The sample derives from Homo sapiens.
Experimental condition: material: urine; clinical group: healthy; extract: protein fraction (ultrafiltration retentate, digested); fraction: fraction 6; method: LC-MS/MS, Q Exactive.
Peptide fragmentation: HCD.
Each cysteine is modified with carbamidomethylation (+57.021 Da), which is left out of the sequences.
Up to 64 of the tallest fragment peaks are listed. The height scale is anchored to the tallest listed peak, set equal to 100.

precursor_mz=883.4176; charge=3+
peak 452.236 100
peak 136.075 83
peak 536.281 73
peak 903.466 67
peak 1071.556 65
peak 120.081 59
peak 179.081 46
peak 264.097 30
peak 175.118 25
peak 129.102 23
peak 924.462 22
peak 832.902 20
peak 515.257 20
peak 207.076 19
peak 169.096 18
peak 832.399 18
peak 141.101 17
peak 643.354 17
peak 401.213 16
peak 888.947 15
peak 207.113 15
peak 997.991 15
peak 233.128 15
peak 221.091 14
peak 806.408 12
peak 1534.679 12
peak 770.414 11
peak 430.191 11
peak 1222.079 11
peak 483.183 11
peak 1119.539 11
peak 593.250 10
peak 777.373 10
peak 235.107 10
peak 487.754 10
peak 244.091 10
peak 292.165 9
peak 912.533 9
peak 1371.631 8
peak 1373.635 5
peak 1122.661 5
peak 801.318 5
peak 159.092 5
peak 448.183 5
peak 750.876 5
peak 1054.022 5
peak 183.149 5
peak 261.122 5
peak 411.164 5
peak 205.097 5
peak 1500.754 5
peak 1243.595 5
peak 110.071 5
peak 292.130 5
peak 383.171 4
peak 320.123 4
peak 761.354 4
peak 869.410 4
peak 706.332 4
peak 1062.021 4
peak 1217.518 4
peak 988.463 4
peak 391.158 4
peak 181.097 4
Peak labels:
- 175.118: y1 +R
- 401.213: y3 +PE
- 515.257: y4 +N
- 643.354: y5 +K
- 806.408: y6 +Y
- 903.466: y7 +P
- 452.236: y7^2
- 487.754: y8^2 +A
- 1071.556: y9 +P
- 536.281: y9^2
- 1243.595: y11 +GD
- 1500.754: y13 +KE
- 750.876: y13^2
- 832.399: y14^2 +Y
- 888.947: y15^2 +L
- 924.462: y16^2 +A
- 997.991: y17^2 +F
- 1062.021: y18^2 +Q
- 1119.539: y19^2 +D
- 207.076: b1 +[+43.0058]-Y
- 264.097: b2 +G
- 411.164: b3 +F
- 801.318: b6 +DQF
- 179.081: a1
- 383.171: a3
- 141.101: int. PA-28
- 169.096: int. PA
- 205.097: int. GF
- 233.128: int. PY-28
- 244.091: int. DQ
- 261.122: int. PY
- 292.165: int. YK
- 320.123: int. GFD
- 391.158: int. FDQ
- 430.191: int. KEGD
- 448.183: int. GFDQ
- 120.081: Imm-F
- 136.075: Imm-Y
- 832.902: y14^2 isotope
Potential peptides:
1) [+43.0058]-YGFDQFALYKEGDPAPYKNPER, near certain, 99%
Chemical formula: C122H170N30O37
Theoretical neutral mass: 2647.2343 Da
Explained intensity: 81%
Protein's organism: Homo sapiens
Observed mass: 2647.231 Da
Residues the ladder does not order: K10-E11, G12-D13, P20-E21